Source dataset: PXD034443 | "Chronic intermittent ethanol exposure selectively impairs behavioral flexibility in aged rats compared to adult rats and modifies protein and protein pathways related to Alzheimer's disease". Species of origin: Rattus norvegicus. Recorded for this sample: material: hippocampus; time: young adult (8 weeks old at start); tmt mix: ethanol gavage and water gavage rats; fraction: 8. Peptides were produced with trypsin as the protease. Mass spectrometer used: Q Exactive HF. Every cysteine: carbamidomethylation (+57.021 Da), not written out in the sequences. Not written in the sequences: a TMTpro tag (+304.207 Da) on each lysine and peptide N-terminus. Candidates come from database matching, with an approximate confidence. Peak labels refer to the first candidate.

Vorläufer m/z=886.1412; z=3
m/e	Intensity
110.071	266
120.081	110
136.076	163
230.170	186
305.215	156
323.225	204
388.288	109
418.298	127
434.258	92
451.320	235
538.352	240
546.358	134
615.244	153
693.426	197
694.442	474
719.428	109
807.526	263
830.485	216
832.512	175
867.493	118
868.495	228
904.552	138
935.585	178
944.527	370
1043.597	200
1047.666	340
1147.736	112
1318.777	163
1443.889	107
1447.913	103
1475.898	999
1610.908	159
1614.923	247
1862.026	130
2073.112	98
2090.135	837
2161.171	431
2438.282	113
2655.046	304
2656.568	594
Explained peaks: 418.298 b1 +I; 546.358 b2 +Q; 693.426 b3 +F; 830.485 b4 +H; 944.527 b5 +N; 1043.597 b6 +V; 1475.898 b7 +K; 1862.026 b10 +PEC; 2090.135 b12 +LD; 2161.171 b13 +A; 2438.282 b15 +YN; 2073.112 b12-17; 1447.913 a7; 615.244 PECLD internal; 110.071 immonium H; 120.081 immonium F; 136.076 immonium Y; 305.215 intact tag
Suggested sequence: IQFHNVKPECLDAYNSL
Match probability: 99%
Runners-up: nothing close
Mods: only the fixed ones
Calculated monoisotopic mass: 2655.3976 Da
Bonds covered: 11 of 16
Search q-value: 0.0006
Taxon: Rattus norvegicus
Specificity: one end was not made by the enzyme
Order taken from the database: P8-C10, L11-D12, Y14-N15, S16-L17